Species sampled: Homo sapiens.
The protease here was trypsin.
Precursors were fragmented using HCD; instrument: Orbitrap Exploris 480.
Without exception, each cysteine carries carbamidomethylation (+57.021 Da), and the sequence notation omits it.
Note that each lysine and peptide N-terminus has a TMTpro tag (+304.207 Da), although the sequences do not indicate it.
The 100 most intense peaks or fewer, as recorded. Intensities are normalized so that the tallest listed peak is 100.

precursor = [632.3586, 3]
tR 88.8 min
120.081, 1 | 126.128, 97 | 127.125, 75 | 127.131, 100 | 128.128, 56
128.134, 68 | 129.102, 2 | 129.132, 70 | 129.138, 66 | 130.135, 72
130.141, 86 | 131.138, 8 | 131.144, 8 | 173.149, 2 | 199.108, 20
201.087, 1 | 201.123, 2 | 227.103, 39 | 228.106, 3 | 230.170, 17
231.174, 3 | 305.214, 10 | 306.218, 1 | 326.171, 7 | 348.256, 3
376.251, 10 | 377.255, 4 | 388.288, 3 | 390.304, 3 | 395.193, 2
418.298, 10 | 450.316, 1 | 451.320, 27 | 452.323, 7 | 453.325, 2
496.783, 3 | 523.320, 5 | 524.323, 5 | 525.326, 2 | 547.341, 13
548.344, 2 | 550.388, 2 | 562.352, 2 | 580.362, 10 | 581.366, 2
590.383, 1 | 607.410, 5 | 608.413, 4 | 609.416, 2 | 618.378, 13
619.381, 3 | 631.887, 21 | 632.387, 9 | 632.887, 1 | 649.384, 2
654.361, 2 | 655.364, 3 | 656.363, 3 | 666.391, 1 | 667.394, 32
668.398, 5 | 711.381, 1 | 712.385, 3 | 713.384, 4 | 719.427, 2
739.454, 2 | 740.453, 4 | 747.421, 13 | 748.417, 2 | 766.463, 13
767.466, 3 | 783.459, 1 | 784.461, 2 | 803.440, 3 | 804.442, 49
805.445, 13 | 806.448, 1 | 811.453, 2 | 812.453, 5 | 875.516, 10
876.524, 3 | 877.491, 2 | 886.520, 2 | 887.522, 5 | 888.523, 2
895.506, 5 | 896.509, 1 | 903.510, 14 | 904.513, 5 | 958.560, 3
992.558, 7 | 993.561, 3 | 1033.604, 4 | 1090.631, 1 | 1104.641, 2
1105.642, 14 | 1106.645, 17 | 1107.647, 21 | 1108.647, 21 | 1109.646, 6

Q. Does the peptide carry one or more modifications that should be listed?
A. No, there is none to report.

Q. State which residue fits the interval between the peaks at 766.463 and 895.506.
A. Measured gap 129.043 versus residue mass 129.043: a match to glutamate (E).

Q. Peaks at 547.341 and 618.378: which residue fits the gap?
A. The match is alanine (A): gap 71.037, residue mass 71.037.

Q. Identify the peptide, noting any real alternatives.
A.
#1 LEAEGVPEVSEK [99%]

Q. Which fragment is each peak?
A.
126.128 → reporter ion
127.125 → reporter ion
127.131 → reporter ion
128.128 → reporter ion
128.134 → reporter ion
129.132 → reporter ion
129.138 → reporter ion
130.135 → reporter ion
130.141 → reporter ion
131.138 → reporter ion
131.144 → reporter ion
199.108 → internal PE-CO
201.087 → internal EA
227.103 → internal PE
228.106 → internal PE+i
305.214 → cleaved tag
306.218 → cleaved tag+i
326.171 → internal VPE
390.304 → a1
418.298 → b1
451.320 → y1
452.323 → y1+i
453.325 → y1+2i
496.783 → y6²⁺
547.341 → b2
548.344 → b2+i
562.352 → y2-H2O
580.362 → y2
581.366 → y2+i
590.383 → a3
618.378 → b3
619.381 → b3+i
649.384 → y3-H2O
667.394 → y3
668.398 → y3+i
719.427 → a4
747.421 → b4
766.463 → y4
767.466 → y4+i
804.442 → b5
805.445 → b5+i
806.448 → b5+2i
875.516 → a6
876.524 → a6+i
877.491 → y5-H2O
895.506 → y5
896.509 → y5+i
903.510 → b6
904.513 → b6+i
992.558 → y6
993.561 → y6+i

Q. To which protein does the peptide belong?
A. Glutaredoxin-3 (GLRX3, O76003), residues 68 to 79.

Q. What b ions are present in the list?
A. b1, b2, b3, b4, b5 and b6.